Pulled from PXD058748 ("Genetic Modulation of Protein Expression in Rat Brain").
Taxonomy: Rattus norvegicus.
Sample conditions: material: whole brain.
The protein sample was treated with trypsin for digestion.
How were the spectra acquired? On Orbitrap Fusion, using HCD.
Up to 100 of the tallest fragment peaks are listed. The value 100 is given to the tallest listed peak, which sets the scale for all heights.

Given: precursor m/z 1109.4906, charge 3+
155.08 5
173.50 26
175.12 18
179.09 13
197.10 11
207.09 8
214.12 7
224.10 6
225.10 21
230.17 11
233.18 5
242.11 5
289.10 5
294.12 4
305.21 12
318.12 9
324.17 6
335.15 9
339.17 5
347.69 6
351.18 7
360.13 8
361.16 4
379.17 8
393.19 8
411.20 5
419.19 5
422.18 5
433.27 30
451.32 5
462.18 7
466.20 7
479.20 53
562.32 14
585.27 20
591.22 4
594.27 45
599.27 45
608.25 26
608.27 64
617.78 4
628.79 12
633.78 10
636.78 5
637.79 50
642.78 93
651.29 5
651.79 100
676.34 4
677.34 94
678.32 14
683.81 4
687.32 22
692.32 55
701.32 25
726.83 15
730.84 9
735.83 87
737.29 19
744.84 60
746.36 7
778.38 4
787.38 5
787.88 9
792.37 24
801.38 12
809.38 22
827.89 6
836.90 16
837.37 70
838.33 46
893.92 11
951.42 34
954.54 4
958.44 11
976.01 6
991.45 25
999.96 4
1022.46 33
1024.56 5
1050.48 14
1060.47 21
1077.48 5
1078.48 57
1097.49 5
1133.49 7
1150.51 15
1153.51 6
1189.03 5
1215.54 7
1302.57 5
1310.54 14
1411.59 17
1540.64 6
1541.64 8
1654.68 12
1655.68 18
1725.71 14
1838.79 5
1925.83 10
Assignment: (+304.21)-QEDC(+57.02)PGSHSVSLANETC(+57.02)QALTEEGSC(+57.02)R (confidence 99%)
Modifications: a TMTpro tag on the N-terminus, carbamidomethylation on C4, carbamidomethylation on C17 and carbamidomethylation on C26
Molecular formula: C125[13C]7H213N39[15N]2O53S3
Theoretical neutral mass: 3325.4570 Da
Precursor mass error: -2.1 ppm
Intensity explained: 79%
Backbone bonds with an ion: 25 of 26
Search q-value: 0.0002
Precursor neutral mass: 3325.450 Da
Residues the ladder does not order: P5-G6
Peaks accounted for:
m/z 651.79: b9^2
m/z 677.34: b3
m/z 642.78: b9-18^2
m/z 735.83: b11-18^2
m/z 837.37: b4
m/z 608.27: b8^2
m/z 744.84: b11^2
m/z 1078.48: b7
m/z 692.32: b10-18^2
m/z 479.20: y4
m/z 838.33: y7
m/z 599.27: b8-18^2
m/z 951.42: y8
m/z 1022.46: y9
m/z 433.27: b1
m/z 608.25: y5
m/z 701.32: b10^2
m/z 991.45: b6
m/z 792.37: b12-18^2
m/z 809.38: a4
m/z 225.10: internal-SH
m/z 1060.47: b7-18
m/z 737.29: y6
m/z 1655.68: y14 isotope
m/z 175.12: y1
m/z 1411.59: y12
m/z 836.90: b13^2
m/z 1150.51: y10
m/z 1310.54: y11
m/z 562.32: b2
m/z 1050.48: a7
m/z 1725.71: y15
m/z 1654.68: y14
m/z 305.21: cleaved tag
m/z 801.38: b12^2
m/z 197.10: internal-SH-28
m/z 893.92: b14^2
m/z 958.44: b15^2
m/z 1925.83: y17
m/z 318.12: y2-17
m/z 335.15: y2
m/z 207.09: internal-SH-18
m/z 379.17: internal-PGSH
m/z 1541.64: y13 isotope
m/z 360.13: internal-C(+57.02)QA
m/z 466.20: internal-PGSHS
m/z 1133.49: y10-17
m/z 462.18: y4-17
m/z 1215.54: b8
m/z 1540.64: y13
m/z 224.10: internal-PGS-18
m/z 324.17: internal-HSV
m/z 827.89: b13-18^2
m/z 422.18: y3
m/z 155.08: internal-PG
m/z 1302.57: b9
m/z 242.11: internal-PGS
m/z 1838.79: y16
m/z 289.10: internal-C(+57.02)Q
m/z 411.20: internal-SHSV
m/z 591.22: y5-17
m/z 999.96: b16-18^2